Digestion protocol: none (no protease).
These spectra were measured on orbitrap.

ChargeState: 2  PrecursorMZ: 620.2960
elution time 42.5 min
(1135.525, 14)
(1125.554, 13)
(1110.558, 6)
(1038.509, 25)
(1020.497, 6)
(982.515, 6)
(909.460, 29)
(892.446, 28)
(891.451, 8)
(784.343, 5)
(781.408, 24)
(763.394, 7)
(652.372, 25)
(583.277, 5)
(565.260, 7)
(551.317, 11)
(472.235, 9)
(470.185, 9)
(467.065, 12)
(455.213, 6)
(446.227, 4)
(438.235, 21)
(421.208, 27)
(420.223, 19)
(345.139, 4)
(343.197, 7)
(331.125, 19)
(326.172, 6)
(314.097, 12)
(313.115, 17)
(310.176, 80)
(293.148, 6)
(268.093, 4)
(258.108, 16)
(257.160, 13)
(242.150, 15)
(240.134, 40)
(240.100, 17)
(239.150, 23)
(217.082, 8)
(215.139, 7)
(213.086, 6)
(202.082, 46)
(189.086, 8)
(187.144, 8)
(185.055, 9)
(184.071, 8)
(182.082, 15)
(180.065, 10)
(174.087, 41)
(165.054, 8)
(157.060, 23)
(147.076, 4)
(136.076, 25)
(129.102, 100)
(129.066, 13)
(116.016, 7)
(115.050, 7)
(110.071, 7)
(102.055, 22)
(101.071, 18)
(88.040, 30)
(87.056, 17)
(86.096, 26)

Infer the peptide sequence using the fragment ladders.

The uncharged mass of the precursor at m/z 620.2960 (2+) is 1238.577 Da.

y ladder (C-terminus first), start = water + proton (19.018):
y1 182.082: +163.064 = Y
y2 310.176: +128.094 = K
y3 438.235: +128.059 = Q
y4 551.317: +113.082 = L/I
y5 652.372: +101.055 = T
y6 781.408: +129.036 = E
y7 909.460: +128.052 = Q
y8 1038.509: +129.049 = E
y9 1125.554: +87.045 = S
Delta mass, final y ion to intact peptide (MH+): 114.03 = N

The b ions, taken from the N-terminus, build up from a proton (1.007):
b2 202.082: +201.075 = a gap, perhaps N + S
b3 331.125: +129.043 = E

The peptide comes out as NSEQETLQKY, calculated mass 1238.578 Da. The masses do not tell L from I, so that choice is not read from the ladders.

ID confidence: high
Fragment assignments:
L/I immonium: 86.096
a1: 87.056
Q immonium: 101.071
E immonium: 102.055
Y immonium: 136.076
a2: 174.087
y1: 182.082
b2-H2O: 184.071
b2-NH3: 185.055
internal-TL-CO: 187.144
internal-SE-CO: 189.086
b2: 202.082
internal-TL: 215.139
internal-SE: 217.082
internal-EQ-H2O: 240.100
internal-LQ: 242.150
internal-QK: 257.160
internal-EQ: 258.108
y2-NH3: 293.148
y2: 310.176
b3-H2O: 313.115
b3-NH3: 314.097
b3: 331.125
internal-TLQ: 343.197
internal-SEQ: 345.139
y3-H2O: 420.223
y3-NH3: 421.208
y3: 438.235
y7-H2O 2+: 446.227
y4: 551.317
y5: 652.372
y6-H2O: 763.394
y6: 781.408
b7-H2O: 784.343
y7-H2O: 891.451
y7-NH3: 892.446
y7: 909.460
y8-H2O: 1020.497
y8: 1038.509
y9: 1125.554